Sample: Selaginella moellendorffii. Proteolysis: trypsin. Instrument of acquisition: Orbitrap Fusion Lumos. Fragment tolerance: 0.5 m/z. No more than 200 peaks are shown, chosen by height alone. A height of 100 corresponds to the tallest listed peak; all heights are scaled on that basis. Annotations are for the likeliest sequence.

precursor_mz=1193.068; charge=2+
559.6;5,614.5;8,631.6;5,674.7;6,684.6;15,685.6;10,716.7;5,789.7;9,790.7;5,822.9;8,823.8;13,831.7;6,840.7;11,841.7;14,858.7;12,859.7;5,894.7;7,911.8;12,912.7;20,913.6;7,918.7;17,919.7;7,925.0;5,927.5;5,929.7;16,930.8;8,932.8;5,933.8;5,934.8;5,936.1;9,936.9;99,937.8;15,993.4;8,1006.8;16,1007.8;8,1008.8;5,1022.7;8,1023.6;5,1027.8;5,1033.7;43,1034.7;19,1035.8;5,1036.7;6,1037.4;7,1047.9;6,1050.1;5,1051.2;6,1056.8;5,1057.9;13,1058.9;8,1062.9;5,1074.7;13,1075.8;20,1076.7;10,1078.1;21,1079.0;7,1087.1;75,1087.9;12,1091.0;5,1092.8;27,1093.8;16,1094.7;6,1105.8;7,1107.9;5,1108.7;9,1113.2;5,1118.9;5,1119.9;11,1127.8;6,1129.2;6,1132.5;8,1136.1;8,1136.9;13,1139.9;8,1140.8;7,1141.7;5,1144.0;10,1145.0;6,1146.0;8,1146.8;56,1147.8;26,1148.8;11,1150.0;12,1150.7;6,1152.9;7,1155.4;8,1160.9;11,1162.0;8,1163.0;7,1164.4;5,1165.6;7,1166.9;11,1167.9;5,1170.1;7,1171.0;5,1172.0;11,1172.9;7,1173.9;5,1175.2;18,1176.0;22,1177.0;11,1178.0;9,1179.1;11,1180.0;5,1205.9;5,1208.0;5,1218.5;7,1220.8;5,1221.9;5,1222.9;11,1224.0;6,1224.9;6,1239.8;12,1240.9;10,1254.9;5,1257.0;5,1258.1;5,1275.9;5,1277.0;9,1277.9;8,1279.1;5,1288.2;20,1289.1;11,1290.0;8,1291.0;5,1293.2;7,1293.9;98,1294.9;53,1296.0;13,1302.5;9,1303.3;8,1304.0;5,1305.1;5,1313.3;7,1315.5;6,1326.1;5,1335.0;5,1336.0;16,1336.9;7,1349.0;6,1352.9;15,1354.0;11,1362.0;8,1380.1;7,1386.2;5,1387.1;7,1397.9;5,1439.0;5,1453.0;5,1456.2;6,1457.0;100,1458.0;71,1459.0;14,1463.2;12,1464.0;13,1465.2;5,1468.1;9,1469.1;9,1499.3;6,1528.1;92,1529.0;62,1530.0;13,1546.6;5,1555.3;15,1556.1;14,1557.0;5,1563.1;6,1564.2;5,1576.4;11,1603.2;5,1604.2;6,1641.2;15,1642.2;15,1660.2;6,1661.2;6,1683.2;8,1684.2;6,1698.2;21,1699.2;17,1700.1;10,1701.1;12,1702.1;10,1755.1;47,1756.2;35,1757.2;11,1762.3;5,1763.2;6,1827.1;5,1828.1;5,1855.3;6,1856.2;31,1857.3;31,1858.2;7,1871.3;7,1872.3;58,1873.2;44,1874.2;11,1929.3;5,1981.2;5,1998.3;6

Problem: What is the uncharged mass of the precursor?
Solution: Computed: 2384.121 Da. Method: (m/z − 1.00728) × 2.

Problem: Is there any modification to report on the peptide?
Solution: No, none.

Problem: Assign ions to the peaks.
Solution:
y12 1457.0
y11 1293.9
y13 1528.1
y12 M+1 1458.0
y13 M+1 1529.0
y10 1146.8
y11 M+1 1294.9
y16 1755.1
y9 1033.7
y16 M+1 1756.2
y17 M+1 1857.3
y17 1856.2
b12 1092.8
y10 M+1 1147.8
y15 1698.2
b12-NH3 1075.8
b11-NH3 912.7
y9 M+1 1034.7
y8 918.7
y15 M+1 1699.2
b12 M+1 1093.8
b14-NH3 1336.0
b11 929.7
y14 M+1 1642.2
y14 1641.2
b14 1352.9
b10-NH3 841.7
b12-H2O 1074.7
b10 858.7
b13 1239.8
b11-H2O 911.8
b10-H2O 840.7
b14 M+1 1354.0
b13-NH3 1222.9
b12-NH3 M+1 1076.7
b13 M+1 1240.9
b15 1468.1
y7 789.7
b15 M+1 1469.1
y19^2+ 1022.7
b11 M+1 930.8
b7-NH3 614.5
b11-NH3 M+1 913.6
y8 M+1 919.7
b14-NH3 M+1 1336.9
b13-NH3 M+1 1224.0
y6 674.7
b18 M+1 1828.1
b7 631.6
y12-H2O 1439.0
b10 M+1 859.7
b18 1827.1
y5 559.6
b14-H2O 1335.0
b13-H2O 1221.9
y11-H2O 1275.9
y7 M+1 790.7

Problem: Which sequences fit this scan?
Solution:
* NVGAGMTGGLAYFLDEDDTLTPK 0.99